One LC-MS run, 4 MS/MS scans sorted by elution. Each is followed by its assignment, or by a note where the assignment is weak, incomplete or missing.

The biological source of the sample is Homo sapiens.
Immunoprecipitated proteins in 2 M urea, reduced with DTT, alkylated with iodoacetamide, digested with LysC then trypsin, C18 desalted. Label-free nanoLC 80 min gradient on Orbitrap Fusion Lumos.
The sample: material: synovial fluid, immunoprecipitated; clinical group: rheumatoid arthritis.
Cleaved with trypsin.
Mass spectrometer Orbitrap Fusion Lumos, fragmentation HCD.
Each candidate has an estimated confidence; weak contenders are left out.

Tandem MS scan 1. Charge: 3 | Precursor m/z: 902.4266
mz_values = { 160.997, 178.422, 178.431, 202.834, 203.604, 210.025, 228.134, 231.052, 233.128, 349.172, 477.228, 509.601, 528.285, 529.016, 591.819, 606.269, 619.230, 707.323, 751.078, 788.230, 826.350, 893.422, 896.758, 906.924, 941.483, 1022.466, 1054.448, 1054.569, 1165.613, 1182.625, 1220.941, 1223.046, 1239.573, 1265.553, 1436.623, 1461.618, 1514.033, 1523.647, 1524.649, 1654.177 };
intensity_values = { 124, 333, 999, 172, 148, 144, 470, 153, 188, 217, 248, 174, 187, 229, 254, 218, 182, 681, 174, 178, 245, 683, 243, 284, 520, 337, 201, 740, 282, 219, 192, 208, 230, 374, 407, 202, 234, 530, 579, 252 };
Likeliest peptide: VQWKVDNALQSGNS[Formyl]QESVTEQDSK - fairly high
Precursor error: +0.1 ppm; Bonds covered: 12 of 23; Neutral mass: 2704.258 Da
Peak assignments: 1054.569 b9 | 893.422 y8 | 707.323 y6 | 1524.649 y14 M+1 | 1523.647 y14 | 941.483 b8 | 228.134 b2 | 1436.623 y13 | 1265.553 y11 | 1022.466 y9 | 906.924 b16++ | 1165.613 b10-NH3 | 591.819 b10++ | 477.228 y4 | 826.350 y15++ | 896.758 precursor-NH3+++ | 1239.573 y22++ | 1182.625 b10 | 606.269 y5 | 349.172 y3

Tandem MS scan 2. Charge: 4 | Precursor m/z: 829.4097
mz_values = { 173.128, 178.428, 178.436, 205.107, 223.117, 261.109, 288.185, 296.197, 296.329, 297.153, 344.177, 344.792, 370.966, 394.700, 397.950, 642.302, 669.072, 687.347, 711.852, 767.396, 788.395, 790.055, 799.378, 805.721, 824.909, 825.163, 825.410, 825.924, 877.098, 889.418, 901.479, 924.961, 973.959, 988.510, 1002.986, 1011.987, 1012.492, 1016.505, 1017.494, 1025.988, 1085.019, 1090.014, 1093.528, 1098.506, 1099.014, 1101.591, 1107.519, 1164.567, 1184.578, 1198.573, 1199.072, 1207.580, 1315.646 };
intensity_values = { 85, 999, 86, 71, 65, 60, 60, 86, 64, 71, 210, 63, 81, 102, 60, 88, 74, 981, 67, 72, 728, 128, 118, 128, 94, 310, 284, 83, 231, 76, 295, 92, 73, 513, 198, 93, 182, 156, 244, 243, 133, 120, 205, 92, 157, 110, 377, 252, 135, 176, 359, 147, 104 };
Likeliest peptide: AGVETTTPSKQSNNKYAAS[Formyl]SYLSLTPEQWK - very low; AGVETTTPSKQSNNKYAASS[Formyl]YLSLTPEQWK - very low
Neutral mass: 3313.610 Da
Peak assignments under the best match: 687.347 y5 | 788.395 y6 | 988.510 y8 | 1107.519 b21++ | 1199.072 b23-NH3++ | 825.163 precursor-H2O++++ M+1 | 901.479 y7 | 825.410 precursor-H2O++++ M+2 | 1025.988 b20++ | 344.177 y5++ | 1198.573 b23-H2O++ | 1099.014 b21-NH3++ | 1207.580 b23++ | 1101.591 y9 | 394.700 y6++ | 824.909 precursor-H2O++++ | 924.961 b18++ | 1098.506 b21-H2O++ | 973.959 b19-NH3++

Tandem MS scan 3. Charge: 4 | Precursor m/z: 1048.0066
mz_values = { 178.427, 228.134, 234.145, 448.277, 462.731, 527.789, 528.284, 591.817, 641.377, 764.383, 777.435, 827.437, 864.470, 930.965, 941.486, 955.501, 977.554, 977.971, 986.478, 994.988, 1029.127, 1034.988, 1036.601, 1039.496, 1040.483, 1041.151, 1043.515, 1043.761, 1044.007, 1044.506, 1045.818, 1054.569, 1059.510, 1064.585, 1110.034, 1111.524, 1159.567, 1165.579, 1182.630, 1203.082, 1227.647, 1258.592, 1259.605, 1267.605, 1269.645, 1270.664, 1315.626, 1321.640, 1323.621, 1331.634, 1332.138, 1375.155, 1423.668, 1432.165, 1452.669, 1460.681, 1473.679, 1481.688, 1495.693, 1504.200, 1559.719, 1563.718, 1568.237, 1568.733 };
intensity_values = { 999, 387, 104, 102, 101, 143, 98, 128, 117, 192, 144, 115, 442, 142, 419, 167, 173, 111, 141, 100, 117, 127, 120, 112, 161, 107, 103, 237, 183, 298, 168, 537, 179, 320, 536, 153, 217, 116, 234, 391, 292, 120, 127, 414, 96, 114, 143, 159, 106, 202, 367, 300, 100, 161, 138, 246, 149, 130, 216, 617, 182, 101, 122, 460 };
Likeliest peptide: VQWKVDNALQSGNSQESVTEQDSKDSTYSLSS[Formyl]TLTLSK - low; VQWKVDNALQSGNSQESVTEQDSKDSTYSLSST[Formyl]LTLSK - very low
Neutral mass: 4187.997 Da
Peak assignments under the best match: 1504.200 y28++ | 1054.569 b9 | 1110.034 y20++ | 864.470 y8 | 941.486 b8 | 1267.605 y23++ | 1203.082 y22++ | 228.134 b2 | 1332.138 y24++ M+1 | 1064.585 y10 | 1375.155 y25++ | 1227.647 y11 | 1460.681 y27++ | 1043.761 precursor-NH3++++ | 1182.630 b10 | 1159.567 y21++ | 1495.693 y28-NH3++ | 1331.634 y24++ | 764.383 b14++ | 1044.007 precursor-NH3++++ M+1 | 1559.719 y29-NH3++ | 1059.510 y19++ | 977.554 y9 | 1045.818 y29+++ | 1432.165 y26++ | 777.435 y7 | 527.789 b9++ | 930.965 y17++ | 986.478 y18-NH3++ | 1481.688 b27++ | 591.817 b10++ | 1568.237 y29++ | 1258.592 y23-H2O++ | 641.377 b5 | 234.145 y2 | 448.277 y4 | 462.731 b8-NH3++ | 994.988 y18++

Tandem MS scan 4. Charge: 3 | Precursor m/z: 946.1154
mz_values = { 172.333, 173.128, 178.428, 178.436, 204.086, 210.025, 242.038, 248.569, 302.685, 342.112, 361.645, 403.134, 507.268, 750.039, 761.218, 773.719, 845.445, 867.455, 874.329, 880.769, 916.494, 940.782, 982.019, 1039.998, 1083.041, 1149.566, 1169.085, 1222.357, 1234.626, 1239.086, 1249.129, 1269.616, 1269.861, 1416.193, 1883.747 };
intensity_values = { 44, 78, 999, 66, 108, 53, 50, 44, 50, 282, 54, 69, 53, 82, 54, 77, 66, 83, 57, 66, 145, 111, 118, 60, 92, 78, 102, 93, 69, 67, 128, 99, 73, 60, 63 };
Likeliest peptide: TVDKS[Formyl]TGKPTLYNVSLVMSDTAGTC[Carbamidomethyl]Y - very low; T[Formyl]VDKSTGKPTLYNVSLVMSDTAGTC[Carbamidomethyl]Y - very low; TVDKST[Formyl]GKPTLYNVSLVMSDTAGTC[Carbamidomethyl]Y - very low
Neutral mass: 2835.324 Da
Peak assignments under the best match: 342.112 y2 | 916.494 b17++ | 982.019 b18++ | 1169.085 b22++ | 1083.041 b20++ | 173.128 a2 | 845.445 b8 | 874.329 y8